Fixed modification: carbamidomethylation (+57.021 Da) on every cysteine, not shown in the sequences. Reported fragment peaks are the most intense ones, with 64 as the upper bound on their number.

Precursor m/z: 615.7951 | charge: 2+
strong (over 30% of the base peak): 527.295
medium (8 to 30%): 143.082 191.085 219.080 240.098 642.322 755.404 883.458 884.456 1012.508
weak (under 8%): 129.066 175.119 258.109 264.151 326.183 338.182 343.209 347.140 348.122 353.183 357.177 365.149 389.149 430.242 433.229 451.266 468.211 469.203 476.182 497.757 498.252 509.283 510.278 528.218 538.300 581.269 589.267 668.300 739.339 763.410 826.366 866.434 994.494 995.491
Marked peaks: 175.119 y1; 343.209 y3; 430.242 y4; 527.295 y5; 264.151 y5^2+; 642.322 y6; 755.404 y7; 884.456 y8; 1012.508 y9; 219.080 b2; 347.140 b3; 476.182 b4; 589.267 b5; 326.183 y3-NH3; 509.283 y5-H2O; 866.434 y8-H2O; 994.494 y9-H2O; 497.757 y9-H2O^2+; 191.085 a2; 258.109 internal QQ(deam); 353.183 internal PSPA; 389.149 internal MQQ(deam); 995.491 y9-H2O 13C
Matches: {"SMQQ(deam)LDPSPAR": "medium", "SMQ(deam)QLDPSPAR": "very low"}
Species: Homo sapiens

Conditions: This one is from Homo sapiens. Digestion enzyme: trypsin. How were the ions fragmented? By HCD.